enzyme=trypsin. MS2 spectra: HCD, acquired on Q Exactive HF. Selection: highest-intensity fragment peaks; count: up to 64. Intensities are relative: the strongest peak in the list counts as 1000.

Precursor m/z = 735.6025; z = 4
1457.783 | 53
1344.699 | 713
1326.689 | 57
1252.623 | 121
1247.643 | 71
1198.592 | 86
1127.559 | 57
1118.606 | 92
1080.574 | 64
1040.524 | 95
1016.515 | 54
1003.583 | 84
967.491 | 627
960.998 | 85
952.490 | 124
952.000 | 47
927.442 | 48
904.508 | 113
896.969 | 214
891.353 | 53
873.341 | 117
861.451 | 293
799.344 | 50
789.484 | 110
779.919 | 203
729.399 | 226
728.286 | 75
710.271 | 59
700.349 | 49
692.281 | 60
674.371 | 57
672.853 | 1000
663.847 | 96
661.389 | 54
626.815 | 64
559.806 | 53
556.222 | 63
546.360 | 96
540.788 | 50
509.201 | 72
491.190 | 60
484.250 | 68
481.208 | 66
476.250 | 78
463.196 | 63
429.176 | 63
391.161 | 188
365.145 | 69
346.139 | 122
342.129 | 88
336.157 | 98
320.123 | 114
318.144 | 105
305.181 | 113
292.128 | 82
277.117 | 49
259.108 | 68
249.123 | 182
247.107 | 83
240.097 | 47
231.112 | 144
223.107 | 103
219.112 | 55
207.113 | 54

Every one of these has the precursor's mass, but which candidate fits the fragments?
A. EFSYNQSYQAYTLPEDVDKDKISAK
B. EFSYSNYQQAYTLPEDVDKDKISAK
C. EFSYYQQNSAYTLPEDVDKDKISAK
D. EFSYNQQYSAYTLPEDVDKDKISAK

Candidate B.

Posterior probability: 99%
Peak labels: 305.181 (y_3), 546.360 (y_5), 661.389 (y_6), 789.484 (y_7), 904.508 (y_8), 1003.583 (y_9), 1118.606 (y_10), 559.806 (y_10 2+), 1247.643 (y_11), 1344.699 (y_12), 672.853 (y_12 2+), 1457.783 (y_13), 729.399 (y_13 2+), 779.919 (y_14 2+), 861.451 (y_15 2+), 896.969 (y_16 2+), 960.998 (y_17 2+), 277.117 (b_2), 728.286 (b_6), 891.353 (b_7), 1326.689 (y_12-H2O), 663.847 (y_12-H2O 2+), 952.000 (y_17-H2O 2+), 952.490 (y_17-NH3 2+), 1016.515 (y_18-NH3 2+), 1198.592 (y_21-NH3 2+), 259.108 (b_2-H2O), 346.139 (b_3-H2O), 509.201 (b_4-H2O), 710.271 (b_6-H2O), 873.341 (b_7-H2O), 249.123 (a_2), 336.157 (a_3), 292.128 (int YQ), 342.129 (int PED), 365.145 (int YSN), 556.222 (int PEDVD)
Likely interfering peptide: AFGDIPMKFETSK (2+), giving 219.112 (b_2), 391.161 (b_4), 967.491 (y_8), 1080.574 (y_9), 1252.623 (y_11)